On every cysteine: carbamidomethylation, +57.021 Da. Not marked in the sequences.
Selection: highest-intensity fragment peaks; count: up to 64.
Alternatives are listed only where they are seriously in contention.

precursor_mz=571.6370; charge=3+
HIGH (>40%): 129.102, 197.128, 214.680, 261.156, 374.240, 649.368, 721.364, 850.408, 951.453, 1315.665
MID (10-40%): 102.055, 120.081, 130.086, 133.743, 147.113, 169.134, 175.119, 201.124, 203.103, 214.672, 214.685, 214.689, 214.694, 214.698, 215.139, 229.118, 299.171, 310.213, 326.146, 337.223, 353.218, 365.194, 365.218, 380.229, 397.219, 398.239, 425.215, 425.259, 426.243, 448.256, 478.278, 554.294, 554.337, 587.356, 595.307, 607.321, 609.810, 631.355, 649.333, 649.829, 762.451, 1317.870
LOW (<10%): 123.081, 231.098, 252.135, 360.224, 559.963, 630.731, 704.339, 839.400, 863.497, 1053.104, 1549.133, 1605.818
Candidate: QGIVPPGLTENELW(+3.99)R (confidence 0.90)
Modifications: oxidation to kynurenine on W14
Precursor error: -0.1 ppm
Intensity explained: 44%
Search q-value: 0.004
Taxon: Homo sapiens
Order not fixed by the main ion series: Q1-I3, P6-G7
Assigned peaks:
imm. E	102.055
y1	175.119
int PPG	252.135
b3	299.171
int IVP	310.213
y2	365.194
int PPGL	365.218
b4-H2O	380.229
b4	398.239
y3	478.278
int PPGLTE	595.307
y4	607.321
y10^2+	609.810
b7-H2O	631.355
y11-H2O^2+	649.333
b7	649.368
y11-NH3^2+	649.829
y5-NH3	704.339
y5	721.364
b8	762.451
y6	850.408
b9	863.497
y7	951.453
y11	1315.665

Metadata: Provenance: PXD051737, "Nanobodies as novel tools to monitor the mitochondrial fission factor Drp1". The sample was taken from Homo sapiens. Experimental condition: strain: HEK293; material: cell lysate pull-down (bound fraction); extract: nanotrap immunoprecipitation. Protease for the digest: trypsin. Instrument used: Q Exactive HF. Multiply charged fragments may be listed at their singly charged m/z, since the data were charge-deconvoluted.